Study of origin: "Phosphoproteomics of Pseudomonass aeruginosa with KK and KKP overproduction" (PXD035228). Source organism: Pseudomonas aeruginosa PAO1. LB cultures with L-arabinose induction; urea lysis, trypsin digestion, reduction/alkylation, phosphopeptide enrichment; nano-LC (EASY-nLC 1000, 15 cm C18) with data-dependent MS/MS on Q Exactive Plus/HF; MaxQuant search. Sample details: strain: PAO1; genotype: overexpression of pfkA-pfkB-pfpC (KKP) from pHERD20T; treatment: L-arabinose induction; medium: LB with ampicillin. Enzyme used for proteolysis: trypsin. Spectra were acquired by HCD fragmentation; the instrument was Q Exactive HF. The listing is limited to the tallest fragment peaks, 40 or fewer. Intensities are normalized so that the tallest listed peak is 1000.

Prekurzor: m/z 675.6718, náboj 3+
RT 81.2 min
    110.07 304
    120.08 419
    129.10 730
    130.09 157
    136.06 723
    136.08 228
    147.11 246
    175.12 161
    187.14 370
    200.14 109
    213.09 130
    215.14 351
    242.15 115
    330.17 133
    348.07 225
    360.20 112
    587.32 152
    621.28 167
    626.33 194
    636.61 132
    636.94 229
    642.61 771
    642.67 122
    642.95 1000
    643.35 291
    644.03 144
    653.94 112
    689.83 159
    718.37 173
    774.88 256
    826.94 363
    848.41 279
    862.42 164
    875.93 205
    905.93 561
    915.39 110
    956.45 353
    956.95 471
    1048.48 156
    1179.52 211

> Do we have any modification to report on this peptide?
No, none to report.

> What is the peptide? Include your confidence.
ITDFGIAKMADEELSDAAK
Est. probability: 99%
Other possibilities: none in contention

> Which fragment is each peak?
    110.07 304 none
    120.08 419 imm(F)
    129.10 730 y1-H2O
    130.09 157 y1-NH3
    136.06 723 none
    136.08 228 none
    147.11 246 y1
    175.12 161 none
    187.14 370 a2
    200.14 109 y2-H2O
    213.09 130 none
    215.14 351 b2
    242.15 115 internal-GIA
    330.17 133 b3
    348.07 225 none
    360.20 112 none
    587.32 152 none
    621.28 167 none
    626.33 194 none
    636.61 132 none
    636.94 229 none
    642.61 771 none
    642.67 122 none
    642.95 1000 none
    643.35 291 none
    644.03 144 none
    653.94 112 none
    689.83 159 y13++
    718.37 173 none
    774.88 256 y15++
    826.94 363 none
    848.41 279 y16++
    862.42 164 y8
    875.93 205 none
    905.93 561 y17++
    915.39 110 none
    956.45 353 y18++
    956.95 471 y18++ 13C
    1048.48 156 y10
    1179.52 211 y11